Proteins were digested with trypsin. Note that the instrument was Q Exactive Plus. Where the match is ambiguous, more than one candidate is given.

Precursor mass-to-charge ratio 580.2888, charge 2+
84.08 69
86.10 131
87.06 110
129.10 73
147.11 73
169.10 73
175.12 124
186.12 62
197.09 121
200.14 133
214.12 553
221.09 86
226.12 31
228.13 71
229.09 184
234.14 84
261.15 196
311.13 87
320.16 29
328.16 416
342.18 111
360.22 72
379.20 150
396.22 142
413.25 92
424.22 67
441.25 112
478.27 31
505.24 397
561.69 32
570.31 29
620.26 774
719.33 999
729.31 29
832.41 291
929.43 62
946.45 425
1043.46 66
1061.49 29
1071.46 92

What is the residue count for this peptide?
Residues: 10.

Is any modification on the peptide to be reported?
No, there is none to report.

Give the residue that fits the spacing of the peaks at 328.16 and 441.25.
The gap comes to 113.09. The residue that fits is leucine or isoleucine (L/I), residue mass 113.08.

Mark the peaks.
175.12 y1 +R; 505.24 y4 +SNE; 620.26 y5 +D; 719.33 y6 +V; 832.41 y7 +L; 946.45 y8 +N; 214.12 b2 +VN; 328.16 b3 +N; 441.25 b4 +L; 929.43 y8-NH3; 1043.46 y9-NH3; 197.09 b2-NH3; 311.13 b3-NH3; 424.22 b4-NH3; 186.12 a2; 413.25 a4; 200.14 internal-NL-CO; 228.13 internal-NL; 229.09 internal-NN; 342.18 internal-NNL; 86.10 L/I immonium; 87.06 N immonium

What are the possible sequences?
{"VNNLVDSNER": "99%"}

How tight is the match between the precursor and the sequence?
The deviation from the calculated m/z of 580.2887 is +0.1 ppm.

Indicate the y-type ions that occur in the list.
y1, y4, y5, y6, y7 and y8.